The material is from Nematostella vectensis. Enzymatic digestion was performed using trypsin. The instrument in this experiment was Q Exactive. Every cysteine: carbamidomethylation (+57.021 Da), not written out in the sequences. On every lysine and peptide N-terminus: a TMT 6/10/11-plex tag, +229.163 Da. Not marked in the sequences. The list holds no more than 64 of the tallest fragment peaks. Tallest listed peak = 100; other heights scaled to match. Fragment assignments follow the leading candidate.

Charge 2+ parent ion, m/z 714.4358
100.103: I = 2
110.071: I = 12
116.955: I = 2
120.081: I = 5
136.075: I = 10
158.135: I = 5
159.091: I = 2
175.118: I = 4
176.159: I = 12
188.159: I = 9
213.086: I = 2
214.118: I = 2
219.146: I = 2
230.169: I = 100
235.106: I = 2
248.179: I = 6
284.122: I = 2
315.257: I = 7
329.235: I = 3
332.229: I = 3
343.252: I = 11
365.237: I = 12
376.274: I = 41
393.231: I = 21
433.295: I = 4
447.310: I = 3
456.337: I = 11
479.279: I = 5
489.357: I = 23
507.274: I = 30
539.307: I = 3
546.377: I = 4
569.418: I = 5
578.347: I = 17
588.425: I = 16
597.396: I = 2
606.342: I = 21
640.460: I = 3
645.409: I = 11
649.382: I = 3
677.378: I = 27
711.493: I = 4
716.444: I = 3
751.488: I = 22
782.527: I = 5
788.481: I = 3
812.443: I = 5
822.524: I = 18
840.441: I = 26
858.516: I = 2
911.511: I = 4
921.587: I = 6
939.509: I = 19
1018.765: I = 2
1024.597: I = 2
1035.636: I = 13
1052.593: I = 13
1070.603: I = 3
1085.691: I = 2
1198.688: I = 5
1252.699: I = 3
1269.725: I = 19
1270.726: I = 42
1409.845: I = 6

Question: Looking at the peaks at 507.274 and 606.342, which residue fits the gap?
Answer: gap=99.068; residue=valine (V); residue mass=99.068

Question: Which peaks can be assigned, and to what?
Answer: [(376.27, "y1"), (489.36, "y2"), (588.43, "y3"), (751.49, "y4"), (822.52, "y5"), (921.59, "y6"), (1035.64, "y7"), (393.23, "b1"), (507.27, "b2"), (606.34, "b3"), (677.38, "b4"), (840.44, "b5"), (939.51, "b6"), (1052.59, "b7"), (365.24, "a1"), (479.28, "a2"), (578.35, "a3"), (649.38, "a4"), (812.44, "a5"), (911.51, "a6"), (1024.60, "a7"), (214.12, "NV internal"), (235.11, "AY internal"), (136.08, "imm(Y)"), (230.17, "whole tag")]

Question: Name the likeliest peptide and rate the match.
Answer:
* YNVAYVLK - firm

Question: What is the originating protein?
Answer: COMM domain-containing protein 5 (NEMVEDRAFT_v1g226878, A7S655), residues 199 to 206.